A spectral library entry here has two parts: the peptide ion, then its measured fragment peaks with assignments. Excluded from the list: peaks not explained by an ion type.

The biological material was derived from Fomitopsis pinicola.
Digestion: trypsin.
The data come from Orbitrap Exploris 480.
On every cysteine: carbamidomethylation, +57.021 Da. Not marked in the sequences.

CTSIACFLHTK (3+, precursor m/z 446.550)
	picco 120.081 int. 100 = immonium F
	picco 129.102 int. 9 = y1-H2O+
	picco 130.087 int. 6 = y1-NH3+
	picco 133.043 int. 9 = a1+
	picco 147.112 int. 10 = y1+
	picco 234.091 int. 4 = a2+
	picco 331.107 int. 4 = b3-H2O+
	picco 385.220 int. 6 = y3+
	picco 498.300 int. 3 = y4+
	picco 645.376 int. 6 = y5+
	picco 805.404 int. 3 = y6+
	picco 876.440 int. 5 = y7+
Estimated confidence: very strong

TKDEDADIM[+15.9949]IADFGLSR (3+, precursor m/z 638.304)
	picco 120.081 int. 75 = immonium F
	picco 175.120 int. 38 = y1+
	picco 432.254 int. 24 = y4+
	picco 579.325 int. 84 = y5+
	picco 660.285 int. 14 = b6+
	picco 694.352 int. 69 = y6+
	picco 765.389 int. 100 = y7+
	picco 775.310 int. 49 = b7+
	picco 870.380 int. 22 = b8-H2O+
	picco 878.473 int. 59 = y8+
	picco 888.397 int. 49 = b8+
	picco 1035.425 int. 32 = b9+
Estimated confidence: very strong

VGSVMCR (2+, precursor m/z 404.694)
	picco 129.102 int. 18 = a2+
	picco 133.043 int. 3 = immonium C(cam)
	picco 157.097 int. 29 = b2+
	picco 158.092 int. 3 = y1-NH3+
	picco 175.119 int. 21 = y1+
	picco 226.120 int. 10 = b3-H2O+
	picco 244.130 int. 9 = b3+
	picco 292.080 int. 3 = int(MC)
	picco 318.122 int. 12 = y2-NH3+
	picco 335.150 int. 5 = y2+
	picco 346.157 int. 5 = y6-H2O++
	picco 449.164 int. 8 = y3-NH3+
	picco 466.190 int. 38 = y3+
	picco 565.259 int. 14 = y4+
	picco 652.291 int. 40 = y5+
	picco 691.295 int. 14 = y6-H2O+
	picco 709.312 int. 100 = y6+
Estimated confidence: very strong

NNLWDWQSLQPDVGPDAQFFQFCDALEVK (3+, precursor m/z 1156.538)
	picco 120.081 int. 70 = immonium F
	picco 129.103 int. 41 = y1-H2O+
	picco 147.113 int. 49 = y1+
	picco 159.093 int. 88 = immonium W
	picco 173.128 int. 24 = int(SL-CO)
	picco 201.123 int. 27 = int(SL)
	picco 213.087 int. 83 = int(PD)
	picco 229.094 int. 90 = b2+
	picco 246.183 int. 48 = y2+
	picco 270.108 int. 43 = int(GPD)
	picco 312.155 int. 26 = int(PDV)
	picco 342.179 int. 100 = b3+
	picco 357.214 int. 31 = y3-H2O+
	picco 369.178 int. 28 = int(PDVG)
	picco 375.224 int. 37 = y3+
	picco 488.312 int. 23 = y4+
	picco 559.346 int. 40 = y5+
	picco 581.255 int. 27 = int(PDVGPD)
	picco 643.291 int. 28 = b5+
	picco 674.376 int. 26 = y6+
	picco 816.408 int. 24 = y7-H2O+
	picco 834.397 int. 48 = y7+
	picco 899.407 int. 25 = y15-NH3++
	picco 927.425 int. 27 = y16-H2O++
	picco 1092.010 int. 44 = y19++
	picco 1092.505 int. 67 = y9-NH3+
	picco 1109.522 int. 59 = y9+
	picco 1110.530 int. 63 = y9+ iso1
	picco 1139.517 int. 60 = b9-H2O+
	picco 1256.583 int. 66 = y10+
	picco 1268.589 int. 24 = b10-NH3+
	picco 1403.669 int. 67 = y11+
	picco 1404.653 int. 85 = y24-NH3++
	picco 1871.841 int. 26 = y16+
Estimated confidence: very strong